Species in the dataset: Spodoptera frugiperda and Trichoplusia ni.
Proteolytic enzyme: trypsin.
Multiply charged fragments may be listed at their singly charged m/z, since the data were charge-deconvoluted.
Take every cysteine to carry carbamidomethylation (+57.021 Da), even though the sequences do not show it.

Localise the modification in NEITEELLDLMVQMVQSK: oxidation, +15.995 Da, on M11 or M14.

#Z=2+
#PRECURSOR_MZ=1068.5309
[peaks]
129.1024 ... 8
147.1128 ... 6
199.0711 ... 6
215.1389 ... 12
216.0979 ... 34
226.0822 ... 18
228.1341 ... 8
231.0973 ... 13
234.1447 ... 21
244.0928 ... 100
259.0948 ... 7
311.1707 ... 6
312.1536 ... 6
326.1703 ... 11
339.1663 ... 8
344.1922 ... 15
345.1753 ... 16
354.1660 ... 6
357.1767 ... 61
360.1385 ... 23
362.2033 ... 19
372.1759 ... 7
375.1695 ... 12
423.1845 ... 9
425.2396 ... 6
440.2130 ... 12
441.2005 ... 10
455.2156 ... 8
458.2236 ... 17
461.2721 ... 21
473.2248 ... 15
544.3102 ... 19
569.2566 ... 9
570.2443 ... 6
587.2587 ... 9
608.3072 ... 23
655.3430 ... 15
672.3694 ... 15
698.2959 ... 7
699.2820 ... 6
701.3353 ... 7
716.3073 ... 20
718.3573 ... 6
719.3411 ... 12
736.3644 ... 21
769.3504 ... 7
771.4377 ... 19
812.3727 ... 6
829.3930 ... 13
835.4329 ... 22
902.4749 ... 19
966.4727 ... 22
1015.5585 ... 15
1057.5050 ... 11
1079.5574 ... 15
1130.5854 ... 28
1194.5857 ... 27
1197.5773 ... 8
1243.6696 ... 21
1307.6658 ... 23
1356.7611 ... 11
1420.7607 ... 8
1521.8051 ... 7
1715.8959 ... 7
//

The assignment to M14 agrees with y5 at 608.3072, y6 at 736.3644 and y7 at 835.4329, while the assignment to M11 does not. The modified site is M14, giving NEITEELLDLMVQM[Oxidation]VQSK.

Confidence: secure
Ions assigned: 129.10 -> y1-H2O | 147.11 -> y1 | 215.14 -> IT internal | 216.10 -> a2 | 226.08 -> b2-H2O | 228.13 -> VQ internal | 231.10 -> TE internal | 234.14 -> y2 | 244.09 -> b2 | 259.09 -> EE internal | 339.17 -> b3-H2O | 344.19 -> y3-H2O | 345.18 -> y3-NH3 | 354.17 -> EEL-H2O internal | 357.18 -> b3 | 360.14 -> TEE internal | 362.20 -> y3 | 372.18 -> EEL internal | 375.17 -> VQM[Oxidation] internal | 440.21 -> b4-H2O | 441.20 -> b4-NH3 | 458.22 -> b4 | 461.27 -> y4 | 473.22 -> EITE internal | 544.31 -> y5-CH4SO | 569.26 -> b5-H2O | 570.24 -> b5-NH3 | 608.31 -> y5 | 672.37 -> y6-CH4SO | 698.30 -> b6-H2O | 699.28 -> b6-NH3 | 716.31 -> b6 | 718.36 -> y6-H2O | 719.34 -> y6-NH3 | 736.36 -> y6 | 771.44 -> y7-CH4SO | 812.37 -> b7-NH3 | 829.39 -> b7 | 835.43 -> y7 | 902.47 -> y8-CH4SO | 966.47 -> y8 | 1015.56 -> y9-CH4SO | 1057.51 -> b9 | 1079.56 -> y9 | 1130.59 -> y10-CH4SO | 1194.59 -> y10 | 1243.67 -> y11-CH4SO | 1307.67 -> y11 | 1356.76 -> y12-CH4SO | 1420.76 -> y12 | 1715.90 -> y15-CH4SO